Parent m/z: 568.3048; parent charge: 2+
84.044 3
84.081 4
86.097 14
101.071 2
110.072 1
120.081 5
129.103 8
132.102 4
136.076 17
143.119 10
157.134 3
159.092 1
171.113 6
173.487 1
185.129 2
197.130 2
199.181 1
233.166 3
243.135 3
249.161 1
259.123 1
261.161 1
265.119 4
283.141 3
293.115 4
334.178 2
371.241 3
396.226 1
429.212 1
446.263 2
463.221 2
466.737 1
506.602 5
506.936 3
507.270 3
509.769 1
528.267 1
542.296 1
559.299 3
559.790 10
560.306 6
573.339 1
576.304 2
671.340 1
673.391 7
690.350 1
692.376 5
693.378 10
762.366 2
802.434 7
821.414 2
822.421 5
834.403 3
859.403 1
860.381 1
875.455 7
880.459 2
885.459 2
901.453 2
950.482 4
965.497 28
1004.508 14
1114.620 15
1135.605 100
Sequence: AVYELNGKEL
Estimated probability: 0.99
PTMs: none; Calculated mass: 1134.5921 Da; Precursor mass error: +2.6 ppm; Intensity explained: 67%; Bond coverage: 6 of 9; Protein: Serine/arginine-rich splicing factor 6 (SRSF6, Q13247); Protein positions: 51-60; Observed mass: 1134.595 Da; Order not shown by the fragments: A1-V2, G7-E9
Fragment annotation: 84.044 Imm-E-18, 84.081 Imm-K-17, 86.097 Imm-L/I, 132.102 y_1, 136.076 Imm-Y, 143.119 a_2, 171.113 b_2, 243.135 y_2-18, 334.178 b_3, 429.212 int NGKE, 446.263 y_4, 463.221 b_4, 542.296 y_5-18, 559.299 precursor-18^2, 559.790 precursor-17^2, 560.306 y_5, 576.304 b_5, 673.391 y_6, 690.350 b_6, 802.434 y_7, 965.497 y_8, 1004.508 b_9, 1135.605 precursor

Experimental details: The analysed material came from Homo sapiens. Recorded for this sample: run type: fraction series; strain: SK-N-MC expressing HLA-A*02:01; material: cells; health: Ewing sarcoma; treatment: untreated; extract: HLA class I peptides (bb7.2 immunoprecipitation); fraction: 9. Data were acquired on peptides that had not been treated with a protease. Acquisition was done on Orbitrap Fusion.